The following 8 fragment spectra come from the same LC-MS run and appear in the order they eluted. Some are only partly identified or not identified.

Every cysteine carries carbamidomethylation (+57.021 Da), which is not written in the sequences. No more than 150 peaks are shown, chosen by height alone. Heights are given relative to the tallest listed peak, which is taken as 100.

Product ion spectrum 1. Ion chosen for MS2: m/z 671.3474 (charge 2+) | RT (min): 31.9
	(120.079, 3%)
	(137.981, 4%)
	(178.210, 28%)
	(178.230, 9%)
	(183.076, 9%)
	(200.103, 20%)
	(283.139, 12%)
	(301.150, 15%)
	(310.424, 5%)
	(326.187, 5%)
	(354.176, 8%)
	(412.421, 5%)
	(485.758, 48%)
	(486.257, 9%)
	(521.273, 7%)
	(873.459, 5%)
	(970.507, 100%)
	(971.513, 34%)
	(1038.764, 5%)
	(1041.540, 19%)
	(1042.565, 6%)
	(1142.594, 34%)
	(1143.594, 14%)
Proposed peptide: AQTAPNK[GG]DVQR - fairly confident, 90%
Modified residues: a diglycine remnant of ubiquitin on K7 | Matched intensity: 83% | Source protein: Alanine--tRNA ligase, cytoplasmic (AARS1, P49588) | Neutral mass: 1340.680 Da
Assigned peaks:
970.507 y_7
485.758 y_7²⁺
1142.594 y_9
971.513 y_7 13C
200.103 b_2
1041.540 y_8
301.150 b_3
1143.594 y_9 13C
283.139 b_3-H2O
183.076 b_2-NH3
486.257 y_7²⁺ 13C
354.176 b_4-H2O
521.273 y_8²⁺
873.459 y_6

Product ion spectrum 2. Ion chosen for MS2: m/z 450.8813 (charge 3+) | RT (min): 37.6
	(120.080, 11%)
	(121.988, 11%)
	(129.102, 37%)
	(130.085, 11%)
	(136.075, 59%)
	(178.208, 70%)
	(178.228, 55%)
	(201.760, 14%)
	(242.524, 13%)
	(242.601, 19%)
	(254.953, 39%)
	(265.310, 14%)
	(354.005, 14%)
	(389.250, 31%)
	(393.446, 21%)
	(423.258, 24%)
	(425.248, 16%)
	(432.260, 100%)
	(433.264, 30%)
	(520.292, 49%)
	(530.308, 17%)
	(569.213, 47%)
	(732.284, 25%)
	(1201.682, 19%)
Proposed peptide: HDCVGYVMK[GG]K - fairly confident, 90%
Modified residues: a diglycine remnant of ubiquitin on K9 | Matched intensity: 35% | Source protein: Ubiquitin carboxyl-terminal hydrolase 11 (USP11, P51784) | Neutral mass: 1349.622 Da
Assigned peaks:
136.075 imm(Y)
520.292 y_3
569.213 b_5
129.102 y_1-H2O
389.250 y_2
732.284 b_6
130.085 y_1-NH3

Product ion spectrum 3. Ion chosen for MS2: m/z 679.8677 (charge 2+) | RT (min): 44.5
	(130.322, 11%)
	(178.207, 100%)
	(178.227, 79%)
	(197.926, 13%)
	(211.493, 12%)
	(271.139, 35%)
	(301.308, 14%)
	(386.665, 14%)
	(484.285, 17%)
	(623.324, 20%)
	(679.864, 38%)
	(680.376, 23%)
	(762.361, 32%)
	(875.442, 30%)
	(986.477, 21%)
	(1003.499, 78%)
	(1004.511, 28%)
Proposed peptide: IK[GG]QITEEVER - fairly confident, 90%
Modified residues: a diglycine remnant of ubiquitin on K2 | Matched intensity: 47% | Source protein: Mitofusin-2 (MFN2, O95140) | Neutral mass: 1357.721 Da
Assigned peaks:
1003.499 y_8
679.864 precursor²⁺
762.361 y_6
875.442 y_7
1004.511 y_8 13C
986.477 y_8-NH3
623.324 y_9²⁺
484.285 b_3

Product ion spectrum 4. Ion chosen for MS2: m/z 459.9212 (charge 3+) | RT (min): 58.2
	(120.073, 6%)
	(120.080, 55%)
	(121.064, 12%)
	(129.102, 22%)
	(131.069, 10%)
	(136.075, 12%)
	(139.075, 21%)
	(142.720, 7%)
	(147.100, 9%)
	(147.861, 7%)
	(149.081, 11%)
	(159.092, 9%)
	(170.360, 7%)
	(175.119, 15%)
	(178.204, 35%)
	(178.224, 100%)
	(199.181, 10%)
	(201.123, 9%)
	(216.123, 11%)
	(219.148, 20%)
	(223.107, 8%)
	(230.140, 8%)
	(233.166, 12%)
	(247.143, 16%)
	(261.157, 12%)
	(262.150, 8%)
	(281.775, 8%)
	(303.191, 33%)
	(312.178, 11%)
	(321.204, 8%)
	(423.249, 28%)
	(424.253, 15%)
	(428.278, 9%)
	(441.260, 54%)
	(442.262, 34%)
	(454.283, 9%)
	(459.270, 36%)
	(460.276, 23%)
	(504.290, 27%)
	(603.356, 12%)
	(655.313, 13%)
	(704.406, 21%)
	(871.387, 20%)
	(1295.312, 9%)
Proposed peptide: IGDFGLATVK[GG]SR - fairly confident, 90%
Modified residues: a diglycine remnant of ubiquitin on K10 | Matched intensity: 17% | Neutral mass: 1376.742 Da
Assigned peaks:
120.080 imm(F)
504.290 y_3
704.406 y_5
175.119 y_1
603.356 y_4
262.150 y_2

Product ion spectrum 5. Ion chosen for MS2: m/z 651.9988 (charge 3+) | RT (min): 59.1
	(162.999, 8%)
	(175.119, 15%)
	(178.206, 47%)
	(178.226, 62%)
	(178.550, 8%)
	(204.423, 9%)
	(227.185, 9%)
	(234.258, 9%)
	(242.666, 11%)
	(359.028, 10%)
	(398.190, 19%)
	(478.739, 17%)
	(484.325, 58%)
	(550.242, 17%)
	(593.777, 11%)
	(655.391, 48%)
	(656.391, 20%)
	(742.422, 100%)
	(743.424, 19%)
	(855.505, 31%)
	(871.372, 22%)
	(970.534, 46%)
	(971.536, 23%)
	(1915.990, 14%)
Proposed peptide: GSESHK[GG]MIDLSGNPVLR - fairly confident, 90%
Modified residues: a diglycine remnant of ubiquitin on K6 | Matched intensity: 65% | Source protein: CDP-diacylglycerol--inositol 3-phosphatidyltransferase (CDIPT, O14735) | Neutral mass: 1952.975 Da
Assigned peaks:
742.422 y_7
484.325 y_4
655.391 y_6
970.534 y_9
855.505 y_8
971.536 y_9 13C
871.372 b_7
656.391 y_6 13C
743.424 y_7 13C
550.242 b_9²⁺
175.119 y_1
242.666 y_4²⁺

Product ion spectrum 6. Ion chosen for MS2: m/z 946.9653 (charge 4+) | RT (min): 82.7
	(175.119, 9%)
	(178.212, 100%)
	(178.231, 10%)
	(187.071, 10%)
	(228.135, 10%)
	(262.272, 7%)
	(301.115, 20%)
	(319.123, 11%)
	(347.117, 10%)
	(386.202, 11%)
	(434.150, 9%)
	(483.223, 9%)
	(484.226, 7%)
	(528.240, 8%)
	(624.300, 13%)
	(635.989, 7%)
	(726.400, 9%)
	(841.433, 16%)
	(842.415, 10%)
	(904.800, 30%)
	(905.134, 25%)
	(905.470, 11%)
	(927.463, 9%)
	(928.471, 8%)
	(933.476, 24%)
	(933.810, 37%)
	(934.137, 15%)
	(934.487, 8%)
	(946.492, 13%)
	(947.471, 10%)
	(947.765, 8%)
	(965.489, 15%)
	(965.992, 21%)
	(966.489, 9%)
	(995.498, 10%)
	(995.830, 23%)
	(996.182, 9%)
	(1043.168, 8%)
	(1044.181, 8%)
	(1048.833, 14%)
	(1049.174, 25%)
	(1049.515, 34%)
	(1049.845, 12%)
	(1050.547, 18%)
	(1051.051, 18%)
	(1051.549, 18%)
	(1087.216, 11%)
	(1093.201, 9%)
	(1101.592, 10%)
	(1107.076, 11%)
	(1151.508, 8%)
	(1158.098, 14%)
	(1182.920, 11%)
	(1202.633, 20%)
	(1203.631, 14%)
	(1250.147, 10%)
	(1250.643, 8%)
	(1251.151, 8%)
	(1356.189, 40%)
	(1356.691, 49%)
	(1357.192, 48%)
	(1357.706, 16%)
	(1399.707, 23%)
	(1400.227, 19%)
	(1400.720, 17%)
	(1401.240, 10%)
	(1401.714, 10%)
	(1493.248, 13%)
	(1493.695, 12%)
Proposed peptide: GENINICWSPDGQTIAVGNKDDVVTFIDAK[GG]THR - confident, 99%
Modified residues: a diglycine remnant of ubiquitin on K30 | Matched intensity: 59% | Source protein: THO complex subunit 3 (THOC3, Q96J01) | Neutral mass: 3783.832 Da
Assigned peaks:
1356.691 y_24²⁺ 13C
1357.192 y_24²⁺ 13C2
1356.189 y_24²⁺
933.810 y_25³⁺ 13C
1049.515 y_27³⁺ 13C2
1049.174 y_27³⁺ 13C
933.476 y_25³⁺
995.830 y_26³⁺ 13C
1399.707 y_25²⁺
965.992 y_16²⁺ 13C
1202.633 y_9
301.115 b_3
1050.547 y_18²⁺
1051.549 y_18²⁺ 13C2
1051.051 y_18²⁺ 13C
841.433 y_6
965.489 y_16²⁺
934.137 y_25³⁺ 13C2
1203.631 y_9 13C
1048.833 y_27³⁺
624.300 b_6-NH3
1049.845 y_27³⁺ 13C3
1107.076 y_19²⁺
319.123 internal-CW-CO
228.135 internal-NI
995.498 y_26³⁺
347.117 internal-CW
187.071 b_2
1101.592 y_8
1250.147 y_22²⁺
726.400 y_5
175.119 y_1
434.150 internal-CWS
966.489 y_16²⁺ 13C2
1250.643 y_22²⁺ 13C
1251.151 y_22²⁺ 13C2
528.240 b_5

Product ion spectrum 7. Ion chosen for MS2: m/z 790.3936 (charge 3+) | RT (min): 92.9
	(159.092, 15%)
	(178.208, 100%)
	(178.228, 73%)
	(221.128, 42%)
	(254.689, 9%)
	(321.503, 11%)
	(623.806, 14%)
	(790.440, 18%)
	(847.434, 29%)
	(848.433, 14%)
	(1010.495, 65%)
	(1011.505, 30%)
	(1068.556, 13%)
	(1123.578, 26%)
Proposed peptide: TFGK[GG]QQWQQLYDTLNAWK - tentative, 60%
Neutral mass: 2368.159 Da
Assigned peaks:
1010.495 y_8
221.128 a_2
1011.505 y_8 13C
847.434 y_7
1123.578 y_9
159.092 imm(W)
623.806 b_9²⁺
848.433 y_7 13C

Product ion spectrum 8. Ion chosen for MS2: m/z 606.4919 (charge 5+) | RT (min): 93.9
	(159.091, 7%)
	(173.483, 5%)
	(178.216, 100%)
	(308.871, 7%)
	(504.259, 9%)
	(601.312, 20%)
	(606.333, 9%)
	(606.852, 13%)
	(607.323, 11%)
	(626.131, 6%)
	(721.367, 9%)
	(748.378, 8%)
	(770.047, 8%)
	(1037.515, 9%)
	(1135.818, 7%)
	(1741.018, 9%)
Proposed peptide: SAFNDWFSGHLNFQIEHHLFPTMPR - tentative, 60%
Neutral mass: 3027.423 Da
Assigned peaks:
601.312 y_5
1037.515 y_17²⁺
504.259 y_4
748.378 y_6
770.047 y_19³⁺
159.091 imm(W)

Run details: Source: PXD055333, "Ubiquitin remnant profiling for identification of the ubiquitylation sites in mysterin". Sample organism: Homo sapiens. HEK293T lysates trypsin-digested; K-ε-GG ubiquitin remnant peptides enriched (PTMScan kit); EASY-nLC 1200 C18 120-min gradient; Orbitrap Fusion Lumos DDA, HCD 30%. Experimental condition: strain: HEK293T; material: cells; genotype: mysterin RING finger and RZ finger mutant (H4014N/H4509A) overexpression; extract: K-ε-GG ubiquitin remnant peptide enrichment. The enzyme used for digestion was trypsin. Acquisition details: instrument Orbitrap Fusion Lumos, fragmentation HCD.